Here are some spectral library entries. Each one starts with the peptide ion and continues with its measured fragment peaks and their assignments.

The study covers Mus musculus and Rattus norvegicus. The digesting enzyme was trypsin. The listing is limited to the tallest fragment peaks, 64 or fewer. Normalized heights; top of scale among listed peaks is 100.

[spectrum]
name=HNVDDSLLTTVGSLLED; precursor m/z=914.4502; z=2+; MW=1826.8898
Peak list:
add_peak(110.0713, 26) "imm. H"
add_peak(115.6859, 20)
add_peak(115.6968, 16)
add_peak(120.0809, 29)
add_peak(134.0450, 23) "y1"
add_peak(136.0755, 18)
add_peak(139.4454, 19)
add_peak(198.7598, 16)
add_peak(215.1394, 34) "int. LT"
add_peak(227.1753, 19) "int. LL"
add_peak(235.2439, 17)
add_peak(240.1338, 52) "int. TVG-H2O"
add_peak(243.1342, 53) "int. LE"
add_peak(245.0771, 88) "y2-H2O"
add_peak(252.1084, 31) "b2"
add_peak(258.1448, 43) "int. TVG"
add_peak(263.0882, 20) "y2"
add_peak(318.2076, 18)
add_peak(343.2064, 22)
add_peak(354.6908, 16)
add_peak(371.2319, 18)
add_peak(376.1704, 20) "y3"
add_peak(421.5513, 18)
add_peak(447.7187, 24) "b8++"
add_peak(489.2383, 22) "b9-H2O++"
add_peak(530.7547, 97)
add_peak(539.7577, 81) "b10-H2O++"
add_peak(580.7899, 20)
add_peak(581.2306, 20) "b5"
add_peak(589.2924, 100) "b11-H2O++"
add_peak(626.8001, 18) "b12++"
add_peak(652.3227, 24)
add_peak(763.3405, 19) "b7-H2O"
add_peak(781.3406, 86) "b7"
add_peak(894.4275, 78) "b8"
add_peak(895.4439, 25)
add_peak(977.4665, 38) "b9-H2O"
add_peak(995.4802, 32) "b9"
add_peak(1060.4991, 37)
add_peak(1078.5095, 38) "b10-H2O"
add_peak(1177.5681, 39) "b11-H2O"
add_peak(1195.5969, 24) "b11"
add_peak(1321.6320, 37) "b13-H2O"
Assignment confidence: 99%